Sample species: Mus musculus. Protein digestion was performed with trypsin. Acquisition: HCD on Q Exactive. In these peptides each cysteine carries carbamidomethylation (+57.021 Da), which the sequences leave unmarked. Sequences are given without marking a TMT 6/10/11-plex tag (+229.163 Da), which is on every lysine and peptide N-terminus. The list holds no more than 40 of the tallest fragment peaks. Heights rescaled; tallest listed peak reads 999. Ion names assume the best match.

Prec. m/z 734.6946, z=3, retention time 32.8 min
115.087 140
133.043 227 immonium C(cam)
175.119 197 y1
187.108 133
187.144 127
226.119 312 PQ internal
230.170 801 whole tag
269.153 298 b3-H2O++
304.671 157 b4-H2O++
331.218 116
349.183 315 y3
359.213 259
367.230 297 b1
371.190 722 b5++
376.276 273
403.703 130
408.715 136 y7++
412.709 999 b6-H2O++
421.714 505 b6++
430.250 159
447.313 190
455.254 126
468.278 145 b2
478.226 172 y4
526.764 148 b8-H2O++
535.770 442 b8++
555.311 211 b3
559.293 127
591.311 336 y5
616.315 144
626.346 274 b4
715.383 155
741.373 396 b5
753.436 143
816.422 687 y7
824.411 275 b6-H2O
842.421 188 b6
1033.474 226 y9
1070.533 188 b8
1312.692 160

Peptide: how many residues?
18 residues in total.

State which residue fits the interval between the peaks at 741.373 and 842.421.
It works out to 101.048, which fits threonine (T) (residue mass 101.048).

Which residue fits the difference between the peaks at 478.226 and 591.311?
The separation is 113.085, consistent with leucine or isoleucine (L/I) at residue mass 113.084.

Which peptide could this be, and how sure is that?
HTSADTLDVGCPQLESSR, probability 0.99